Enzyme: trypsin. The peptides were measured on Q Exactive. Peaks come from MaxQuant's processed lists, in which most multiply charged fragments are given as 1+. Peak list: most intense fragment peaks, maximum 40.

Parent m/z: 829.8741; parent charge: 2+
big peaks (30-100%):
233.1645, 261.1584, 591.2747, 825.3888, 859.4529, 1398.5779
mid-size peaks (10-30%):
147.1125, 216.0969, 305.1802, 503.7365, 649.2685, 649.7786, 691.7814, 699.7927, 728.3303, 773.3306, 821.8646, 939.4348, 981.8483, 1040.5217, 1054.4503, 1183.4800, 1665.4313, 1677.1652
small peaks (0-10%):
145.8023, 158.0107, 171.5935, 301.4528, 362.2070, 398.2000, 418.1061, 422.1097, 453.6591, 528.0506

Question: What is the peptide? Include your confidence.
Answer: LFTNEDNPHGNDSAK, probability 99%

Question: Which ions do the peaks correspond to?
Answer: y(8) (825.3888); y(6) (591.2747); a(2) (233.1645); y(13) (1398.5779); b(2) (261.1584); y(13)++ (699.7927); y(10) (1054.4503); y(12)++ (649.2685); y(7) (728.3303); y(9) (939.4348); y(11) (1183.4800); y(14)++ (773.3306); y(3) (305.1802); int. TN (216.0969); y(1) (147.1125); b(3) (362.2070)

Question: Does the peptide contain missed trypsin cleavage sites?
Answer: The peptide contains none.

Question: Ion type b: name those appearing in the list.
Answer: b2 and b3.